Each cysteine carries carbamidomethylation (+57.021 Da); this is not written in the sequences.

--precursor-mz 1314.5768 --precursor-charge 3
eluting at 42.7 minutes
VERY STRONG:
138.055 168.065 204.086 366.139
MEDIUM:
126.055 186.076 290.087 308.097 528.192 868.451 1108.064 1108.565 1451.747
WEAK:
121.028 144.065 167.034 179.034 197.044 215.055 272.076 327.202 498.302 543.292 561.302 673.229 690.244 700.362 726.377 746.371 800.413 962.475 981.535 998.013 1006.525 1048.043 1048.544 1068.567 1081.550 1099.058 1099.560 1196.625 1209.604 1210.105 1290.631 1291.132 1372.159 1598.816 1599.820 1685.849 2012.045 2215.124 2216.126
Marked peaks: 138.055: oxonium HexNAc fragment; 144.065: oxonium HexNAc fragment; 168.065: oxonium HexNAc-2H2O; 186.076: oxonium HexNAc-H2O; 204.086: oxonium HexNAc; 290.087: oxonium NeuGc-H2O; 308.097: oxonium NeuGc; 327.202: b3; 366.139: oxonium HexHexNAc; 498.302: y4; 528.192: oxonium Hex2HexNAc; 543.292: b5-H2O; 561.302: b5; 700.362: y6; 726.377: y14^2; 868.451: y8; 981.535: y9; 1006.525: Y0^2; 1068.567: y10; 1108.064: Y1^2; 1108.565: Y1^2 M+1; 1196.625: y11; 1209.604: Y2^2; 1210.105: Y2^2 M+1; 1290.631: Y3^2; 1291.132: Y3^2 M+1; 1451.747: y14; 1598.816: y15; 1599.820: y15 M+1; 1685.849: y16; 2012.045: Y0; 2215.124: Y1; 2216.126: Y1 M+1
Suggested sequence: VN[Glycan:HexNAc4Hex5NeuGc1]LSFPSAQSLPASDTHLK
Confidence in the match: fairly confident, 90%
Other contenders: -
PTMs: an N-glycan of composition HexNAc4Hex5NeuGc1 on N2
Intensity explained: 91%
Backbone bonds with an ion: 9 of 18
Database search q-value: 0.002
Organism: Mus musculus
Order not shown by the fragments: V1-L3, P6-A8, P12-A13, S14-D15, T16-K19

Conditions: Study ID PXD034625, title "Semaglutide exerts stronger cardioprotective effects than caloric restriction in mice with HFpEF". The sample derives from Mus musculus. Recorded for this sample: material: blood plasma. The proteins were cleaved with trypsin. The fragmentation method was HCD.